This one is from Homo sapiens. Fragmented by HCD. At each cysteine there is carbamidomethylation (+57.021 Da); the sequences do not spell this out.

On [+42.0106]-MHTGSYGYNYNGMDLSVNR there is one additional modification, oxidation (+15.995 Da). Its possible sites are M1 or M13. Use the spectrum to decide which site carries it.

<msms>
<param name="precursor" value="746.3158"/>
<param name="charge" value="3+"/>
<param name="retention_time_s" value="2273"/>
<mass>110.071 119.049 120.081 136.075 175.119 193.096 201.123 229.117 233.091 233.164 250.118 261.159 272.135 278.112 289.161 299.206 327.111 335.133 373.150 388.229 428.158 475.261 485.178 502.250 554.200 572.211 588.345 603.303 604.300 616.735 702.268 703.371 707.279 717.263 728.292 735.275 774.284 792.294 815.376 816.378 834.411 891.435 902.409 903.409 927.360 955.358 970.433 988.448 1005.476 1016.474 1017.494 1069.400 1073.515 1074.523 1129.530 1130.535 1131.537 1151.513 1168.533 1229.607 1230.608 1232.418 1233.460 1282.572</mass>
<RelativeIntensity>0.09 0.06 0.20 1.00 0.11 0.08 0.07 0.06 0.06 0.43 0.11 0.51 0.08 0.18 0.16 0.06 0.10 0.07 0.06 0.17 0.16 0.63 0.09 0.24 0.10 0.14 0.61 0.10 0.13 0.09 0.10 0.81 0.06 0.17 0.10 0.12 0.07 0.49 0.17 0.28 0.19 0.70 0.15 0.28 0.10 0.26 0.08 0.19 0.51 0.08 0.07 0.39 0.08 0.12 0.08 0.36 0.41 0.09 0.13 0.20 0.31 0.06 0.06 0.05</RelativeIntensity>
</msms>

The modification resides on M1; written in full, [+42.0106]-M[+15.9949]HTGSYGYNYNGMDLSVNR. The assignment to M1 agrees with b7+ at 792.294, y8+ at 891.435 and y9+ at 1005.476, while the assignment to M13 does not.

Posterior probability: 99%
Peak labels: 136.075 -> immonium Y, 703.371 -> y6+, 891.435 -> y8+, 475.261 -> y4+, 588.345 -> y5+, 1005.476 -> y9+, 792.294 -> b7+, 1069.400 -> b9+, 955.358 -> b8+, 834.411 -> y7+, 988.448 -> y9-NH3+, 278.112 -> internal YN, 717.263 -> b6-H2O+, 388.229 -> y3+, 428.158 -> b3+, 289.161 -> y2+, 572.211 -> b5+, 1168.533 -> y10+, 735.275 -> b6+, 175.119 -> y1+, 250.118 -> internal YN-CO, 554.200 -> b5-H2O+, 927.360 -> a8+, 327.111 -> b2+, 702.268 -> b12++, 728.292 -> b7-CH4SO+, 616.735 -> b10++, 485.178 -> b4+, 1151.513 -> y10-NH3+, 110.071 -> immonium H, 272.135 -> y2-NH3+, 201.123 -> internal LS, 335.133 -> internal GYN, 774.284 -> b7-H2O+, 229.117 -> internal DL, 707.279 -> a6+, 1282.572 -> y11+